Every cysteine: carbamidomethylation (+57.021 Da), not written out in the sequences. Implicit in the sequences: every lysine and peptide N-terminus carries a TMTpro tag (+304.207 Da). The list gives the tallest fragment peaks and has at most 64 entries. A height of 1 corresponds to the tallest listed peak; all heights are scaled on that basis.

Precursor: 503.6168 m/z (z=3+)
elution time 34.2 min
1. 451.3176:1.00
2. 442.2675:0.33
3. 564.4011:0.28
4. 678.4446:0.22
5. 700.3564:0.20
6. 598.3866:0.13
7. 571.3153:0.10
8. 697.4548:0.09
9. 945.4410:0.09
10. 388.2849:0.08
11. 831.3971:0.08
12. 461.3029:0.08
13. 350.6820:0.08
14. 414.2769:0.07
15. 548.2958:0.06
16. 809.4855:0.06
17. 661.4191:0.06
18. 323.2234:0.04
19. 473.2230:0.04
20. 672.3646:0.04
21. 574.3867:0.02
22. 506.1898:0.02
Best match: HEEMNIK - confident
PTMs: only the fixed ones; Calculated mass: 1507.8314 Da; Precursor mass error: -1.9 ppm; Share of listed intensity explained: 83%; Bond coverage: 6 of 6; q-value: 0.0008; From protein: UDP-glucose:glycoprotein glucosyltransferase 2 (UGGT2, Q9NYU1); Measured neutral mass: 1507.829 Da
Labelled peaks: y(1)+ +K at 451.3176, y(2)+ +I at 564.4011, y(3)+ +N at 678.4446, y(4)+ +M at 809.4855, b(1)+ +H at 442.2675, b(2)+ +E at 571.3153, b(3)+ +E at 700.3564, b(3)++ at 350.6820, b(4)+ +M at 831.3971, b(5)+ +N at 945.4410, b(5)++ at 473.2230, y(3)-NH3+ at 661.4191, a(1)+ at 414.2769, a(3)+ at 672.3646

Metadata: Derived from Homo sapiens. Conditions of this sample: run type: fraction series; extract: whole proteome (no phospho-enrichment); tmt channels: vehicle (DMSO) or ALK inhibitor (AL1), monoculture or coculture with fibroblasts, 4 replicates each; fraction: 11. The sample was digested using trypsin. Tandem mass spectra were obtained on Q Exactive.